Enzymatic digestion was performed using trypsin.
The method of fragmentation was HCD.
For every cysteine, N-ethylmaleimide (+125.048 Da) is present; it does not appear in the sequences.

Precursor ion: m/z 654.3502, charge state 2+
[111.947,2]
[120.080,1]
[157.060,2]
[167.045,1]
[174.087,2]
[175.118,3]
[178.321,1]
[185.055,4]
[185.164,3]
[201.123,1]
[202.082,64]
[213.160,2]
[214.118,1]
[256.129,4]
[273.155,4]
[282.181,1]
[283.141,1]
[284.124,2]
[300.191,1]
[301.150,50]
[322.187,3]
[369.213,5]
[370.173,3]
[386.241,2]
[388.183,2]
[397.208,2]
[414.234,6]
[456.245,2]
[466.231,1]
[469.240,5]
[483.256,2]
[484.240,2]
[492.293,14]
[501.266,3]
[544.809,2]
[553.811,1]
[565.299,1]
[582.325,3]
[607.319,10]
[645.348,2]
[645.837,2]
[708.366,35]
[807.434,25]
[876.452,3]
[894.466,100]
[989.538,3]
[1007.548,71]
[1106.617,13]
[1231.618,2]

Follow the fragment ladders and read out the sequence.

The precursor, m/z 654.3502 with charge state 2+, has neutral mass 1306.686 Da.

y ions: C-terminus first, starting mass water plus a proton (19.018):
y1 175.118: +156.100 = R
y2 322.187: +147.069 = F
y4 492.293: +170.106 = tentatively A + V, or G + L/I, order unknown
y5 607.319: +115.026 = D
y6 708.366: +101.047 = T
y7 807.434: +99.068 = V
y8 894.466: +87.032 = S
y9 1007.548: +113.082 = L/I
y10 1106.617: +99.069 = V
Between the last y ion and the whole peptide (MH+): 201.08 = tentatively N + S, order unknown

For the b series, read from the N-terminus and start from a proton (1.007):
b2 202.082: +201.075 = tentatively N + S, order unknown
b3 301.150: +99.068 = V
b4 414.234: +113.084 = L/I
b5 501.266: +87.032 = S

These singly charged ions give only part of the sequence: [201.075 Da]VLSVTD[170.106 Da]FR. Each L may be isoleucine.

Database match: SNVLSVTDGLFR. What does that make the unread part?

201.075 Da is SN, whose residues add up to 201.075.
170.106 Da is GL, whose residues add up to 170.106.
Its calculated mass is 1306.688 Da, and the precursor gives 1306.686.

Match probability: 0.99
Peak identities: 120.080 Imm-F; 174.087 a2; 175.118 y1; 185.055 b2-NH3; 185.164 internal-VL-CO; 201.123 internal-LS; 202.082 b2; 213.160 internal-VL; 214.118 internal-NV; 273.155 a3; 282.181 internal-VLS-H2O; 283.141 b3-H2O; 284.124 b3-NH3; 300.191 internal-VLS; 301.150 b3; 322.187 y2; 386.241 a4; 397.208 b4-NH3; 414.234 b4; 483.256 b5-H2O; 484.240 b5-NH3; 492.293 y4; 501.266 b5; 544.809 y10-H2O++; 553.811 y10++; 582.325 b6-H2O; 607.319 y5; 645.348 prec-H2O++; 645.837 prec-NH3++; 708.366 y6; 807.434 y7; 876.452 y8-H2O; 894.466 y8; 989.538 y9-H2O; 1007.548 y9; 1106.617 y10